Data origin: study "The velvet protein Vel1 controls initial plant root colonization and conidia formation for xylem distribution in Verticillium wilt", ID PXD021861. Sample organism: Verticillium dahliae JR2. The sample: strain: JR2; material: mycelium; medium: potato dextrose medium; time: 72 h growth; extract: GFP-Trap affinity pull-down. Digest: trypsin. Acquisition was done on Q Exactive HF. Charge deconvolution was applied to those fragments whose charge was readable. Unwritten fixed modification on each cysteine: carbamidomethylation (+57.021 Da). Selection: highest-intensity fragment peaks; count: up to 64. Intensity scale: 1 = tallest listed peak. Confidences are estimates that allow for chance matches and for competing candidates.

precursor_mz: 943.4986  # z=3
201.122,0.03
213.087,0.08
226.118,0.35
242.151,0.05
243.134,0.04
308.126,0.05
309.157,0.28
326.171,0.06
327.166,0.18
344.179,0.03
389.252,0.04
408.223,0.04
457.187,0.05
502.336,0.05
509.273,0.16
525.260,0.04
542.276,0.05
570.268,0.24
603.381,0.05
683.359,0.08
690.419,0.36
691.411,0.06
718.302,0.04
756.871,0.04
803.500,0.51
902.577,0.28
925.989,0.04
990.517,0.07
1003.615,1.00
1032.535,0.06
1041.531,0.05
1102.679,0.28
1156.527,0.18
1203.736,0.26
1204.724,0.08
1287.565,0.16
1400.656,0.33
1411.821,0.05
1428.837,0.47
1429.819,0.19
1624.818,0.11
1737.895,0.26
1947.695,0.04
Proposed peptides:
* ACGPAILTQEDMLPQTVTVLSTLITR, probability 99%
Modifications: only the fixed ones
Mass error: -3.0 ppm
Intensity explained: 77%
Cleavages seen: 15 of 25
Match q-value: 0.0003
Neutral mass: 2827.474 Da
Stretches of unproven order: A1-A5, T8-D11, P14-Q15, I24-R26
Identified fragments: y9 at 1003.62, y7 at 803.50, y13 at 1428.84, y6 at 690.42, internal PQ at 226.12, b13 at 1400.66, y10 at 1102.68, internal PQT-18 at 309.16, y8 at 902.58, y11 at 1203.74, b6 at 570.27, internal PQT at 327.17, b11 at 1156.53, b12 at 1287.57, b7 at 683.36, a6 at 542.28, y4 at 502.34, y5 at 603.38, b5 at 457.19, y13-17 at 1411.82, y3 at 389.25, internal TV at 201.12